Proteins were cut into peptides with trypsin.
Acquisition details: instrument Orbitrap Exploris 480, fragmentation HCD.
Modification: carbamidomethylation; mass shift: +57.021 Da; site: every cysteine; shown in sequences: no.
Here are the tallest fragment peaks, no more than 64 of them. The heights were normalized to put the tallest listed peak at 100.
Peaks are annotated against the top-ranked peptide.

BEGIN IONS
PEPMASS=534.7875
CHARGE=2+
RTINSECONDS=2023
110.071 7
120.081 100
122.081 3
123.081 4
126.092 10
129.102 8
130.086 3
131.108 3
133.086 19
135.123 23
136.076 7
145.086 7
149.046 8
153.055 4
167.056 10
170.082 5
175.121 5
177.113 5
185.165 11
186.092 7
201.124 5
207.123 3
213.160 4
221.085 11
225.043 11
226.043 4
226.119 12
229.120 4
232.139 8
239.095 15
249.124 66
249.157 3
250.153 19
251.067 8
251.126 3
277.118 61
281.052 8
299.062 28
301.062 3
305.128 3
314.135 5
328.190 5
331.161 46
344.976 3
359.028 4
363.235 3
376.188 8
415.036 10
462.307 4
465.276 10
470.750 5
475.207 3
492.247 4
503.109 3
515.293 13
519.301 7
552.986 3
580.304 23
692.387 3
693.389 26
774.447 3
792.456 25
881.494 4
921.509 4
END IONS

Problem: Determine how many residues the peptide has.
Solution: The peptide has 9 residues.

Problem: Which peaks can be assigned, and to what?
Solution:
F immonium: 120.081
a2: 249.124
b2: 277.118
y3: 331.161
y6: 693.389
y7: 792.456
y5: 580.304
int. PQ: 226.119
int. VI-CO: 185.165
y4: 465.276
b3: 376.188
int. VID: 328.190
int. EV-CO: 201.124
y3-NH3: 314.135
int. VI: 213.160
int. EV: 229.120
int. IDK[+6.0201]: 363.235
y7-H2O: 774.447

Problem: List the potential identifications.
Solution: FEVIDK[+6.0201]PQS
ID confidence: 99%

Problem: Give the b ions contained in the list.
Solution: b2 and b3.

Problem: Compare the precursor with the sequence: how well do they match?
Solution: By calculation the m/z is 534.7870, which means an error of +0.9 ppm.